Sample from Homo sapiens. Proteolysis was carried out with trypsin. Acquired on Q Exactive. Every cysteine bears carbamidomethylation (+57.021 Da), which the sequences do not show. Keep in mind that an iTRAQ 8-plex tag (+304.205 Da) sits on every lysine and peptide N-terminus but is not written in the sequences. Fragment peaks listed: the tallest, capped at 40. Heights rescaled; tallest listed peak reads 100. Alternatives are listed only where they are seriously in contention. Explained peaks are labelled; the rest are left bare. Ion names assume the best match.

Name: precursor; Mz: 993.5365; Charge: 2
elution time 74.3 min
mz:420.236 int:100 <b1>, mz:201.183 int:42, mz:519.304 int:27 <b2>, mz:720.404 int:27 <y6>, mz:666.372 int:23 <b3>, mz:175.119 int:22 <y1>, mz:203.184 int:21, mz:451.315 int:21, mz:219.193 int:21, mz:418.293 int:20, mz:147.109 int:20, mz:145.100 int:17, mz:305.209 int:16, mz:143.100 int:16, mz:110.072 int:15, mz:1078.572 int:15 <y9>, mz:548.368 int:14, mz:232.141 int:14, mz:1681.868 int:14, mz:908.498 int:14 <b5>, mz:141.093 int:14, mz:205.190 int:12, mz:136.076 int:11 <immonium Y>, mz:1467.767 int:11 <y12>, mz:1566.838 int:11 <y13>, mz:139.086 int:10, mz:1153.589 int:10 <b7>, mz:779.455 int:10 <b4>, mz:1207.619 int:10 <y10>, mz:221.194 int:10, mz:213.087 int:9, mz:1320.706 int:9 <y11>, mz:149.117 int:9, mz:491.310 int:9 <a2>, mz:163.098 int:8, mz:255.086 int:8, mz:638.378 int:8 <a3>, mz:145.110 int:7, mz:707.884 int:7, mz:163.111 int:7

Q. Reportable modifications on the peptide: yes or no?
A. No reportable modification.

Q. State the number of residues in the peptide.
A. 14 residues.

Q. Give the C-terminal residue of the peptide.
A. R (arginine).

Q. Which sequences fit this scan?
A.
  DVFLEMNIPYSVVR	99%

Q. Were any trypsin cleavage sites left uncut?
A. No missed sites.

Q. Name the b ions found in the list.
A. b1, b2, b3, b4, b5 and b7.

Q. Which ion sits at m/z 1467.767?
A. m/z 1467.767 represents y12, namely the last 12 residues (FLEMNIPYSVVR), charge 1+.

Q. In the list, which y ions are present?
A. y1, y6, y9, y10, y11, y12 and y13.